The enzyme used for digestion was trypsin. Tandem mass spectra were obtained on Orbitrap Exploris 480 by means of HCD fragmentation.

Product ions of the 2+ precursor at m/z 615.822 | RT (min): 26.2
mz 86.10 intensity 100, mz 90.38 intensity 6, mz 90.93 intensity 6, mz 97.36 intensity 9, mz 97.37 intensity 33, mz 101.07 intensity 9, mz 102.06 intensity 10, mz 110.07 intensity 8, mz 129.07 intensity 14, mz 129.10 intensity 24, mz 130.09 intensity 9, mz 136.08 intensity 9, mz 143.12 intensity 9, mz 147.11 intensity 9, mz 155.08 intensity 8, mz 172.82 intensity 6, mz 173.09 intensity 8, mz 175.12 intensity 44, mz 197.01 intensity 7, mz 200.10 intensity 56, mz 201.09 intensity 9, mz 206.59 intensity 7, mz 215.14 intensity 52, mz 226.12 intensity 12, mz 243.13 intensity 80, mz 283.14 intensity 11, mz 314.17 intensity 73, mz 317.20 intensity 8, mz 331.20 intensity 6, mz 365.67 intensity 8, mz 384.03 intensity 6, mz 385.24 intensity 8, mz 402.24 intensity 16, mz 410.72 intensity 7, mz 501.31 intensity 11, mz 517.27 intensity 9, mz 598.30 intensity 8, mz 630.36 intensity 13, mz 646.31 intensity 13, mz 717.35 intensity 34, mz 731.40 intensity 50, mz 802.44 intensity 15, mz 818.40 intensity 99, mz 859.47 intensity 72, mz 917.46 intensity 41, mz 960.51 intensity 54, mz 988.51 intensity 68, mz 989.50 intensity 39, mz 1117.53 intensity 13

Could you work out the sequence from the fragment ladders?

Taking the precursor at m/z 615.822 with its charge of 2+, we get a neutral mass of 1229.629 Da.

From a start of water plus a proton (19.018), the y ions read from the C-terminal end:
y1 175.12: +156.10 = R
y3 402.24: +227.12 = possibly A + R, or L/I + N, or Q + V (order not shown)
y4 517.27: +115.03 = D
y5 646.31: +129.04 = E
y6 717.35: +71.04 = A
y7 818.40: +101.05 = T
y8 917.46: +99.06 = V
y9 988.51: +71.05 = A
Delta mass, final y ion to intact peptide (MH+): 242.13 = possibly E + L/I, or K + N (order not shown)

Series: b; read from: N-terminus; start: a proton (1.007):
b2 243.13: +242.12 = possibly E + L/I, or K + N (order not shown)
b3 314.17: +71.04 = A

Reading, N- to C-terminus: [242.12]AVTAED[227.12]R (unresolved stretches are given as masses).

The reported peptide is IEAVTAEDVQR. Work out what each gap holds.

IE weighs 242.127, for the gap of 242.12.
VQ weighs 227.127, for the gap of 227.12.
Whole peptide: calculated 1229.625 Da, measured 1229.629.

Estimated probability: 0.99
Annotated peaks: 86.10 imm L/I, 101.07 imm Q, 102.06 imm E, 155.08 int. TA-H2O, 173.09 int. TA, 175.12 y1, 201.09 int. EA, 215.14 a2, 243.13 b2, 314.17 b3, 402.24 y3, 517.27 y4, 646.31 y5, 717.35 y6, 818.40 y7, 917.46 y8, 988.51 y9, 1117.53 y10